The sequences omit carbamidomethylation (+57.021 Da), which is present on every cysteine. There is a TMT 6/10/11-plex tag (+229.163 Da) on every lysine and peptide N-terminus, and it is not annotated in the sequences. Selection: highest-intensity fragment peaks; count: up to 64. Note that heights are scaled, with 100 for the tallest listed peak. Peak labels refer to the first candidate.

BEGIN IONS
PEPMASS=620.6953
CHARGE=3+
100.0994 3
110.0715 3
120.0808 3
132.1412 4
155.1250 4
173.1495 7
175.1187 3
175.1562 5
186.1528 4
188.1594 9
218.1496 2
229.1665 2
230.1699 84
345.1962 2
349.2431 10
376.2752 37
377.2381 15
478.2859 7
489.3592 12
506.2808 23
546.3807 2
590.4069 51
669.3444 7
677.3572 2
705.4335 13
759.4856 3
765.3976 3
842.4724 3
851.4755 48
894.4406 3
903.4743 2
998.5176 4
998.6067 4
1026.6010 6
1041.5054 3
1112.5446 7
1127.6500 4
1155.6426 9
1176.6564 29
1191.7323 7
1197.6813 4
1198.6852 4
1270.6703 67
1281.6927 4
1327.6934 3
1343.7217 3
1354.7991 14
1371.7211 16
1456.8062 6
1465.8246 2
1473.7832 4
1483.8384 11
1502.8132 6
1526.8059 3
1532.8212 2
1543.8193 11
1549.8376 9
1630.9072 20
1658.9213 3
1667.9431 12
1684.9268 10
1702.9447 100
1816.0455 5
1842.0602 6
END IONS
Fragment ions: y1 +K at 376.2752, y2 +I at 489.3592, y3 +T at 590.4069, y4 +D at 705.4335, y6 +KE at 1191.7323, y7 +Y at 1354.7991, y8 +E at 1483.8384, b1 +F at 377.2381, b2 +E at 506.2808, b3 +Y at 669.3444, b4 +K at 1026.6010, b5 +E at 1155.6426, b6 +D at 1270.6703, b7 +T at 1371.7211, y8-18 at 1465.8246, b7-18^2 at 677.3572, a1 at 349.2431, a2 at 478.2859, a4 at 998.6067, a5 at 1127.6500, a7 at 1343.7217, internal YKED at 765.3976, F immonium at 120.0808, intact tag at 230.1699
ID: FEYKEDTIK
P(correct): 99%
Formula: C78[13C]12H141N14[15N]3O24
Theoretical neutral mass: 1859.0649 Da
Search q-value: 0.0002

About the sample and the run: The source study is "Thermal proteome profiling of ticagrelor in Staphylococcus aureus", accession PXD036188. The biological source of the sample is Staphylococcus aureus. Digestion protease: trypsin. The mass spectrometer used for acquisition was Q Exactive.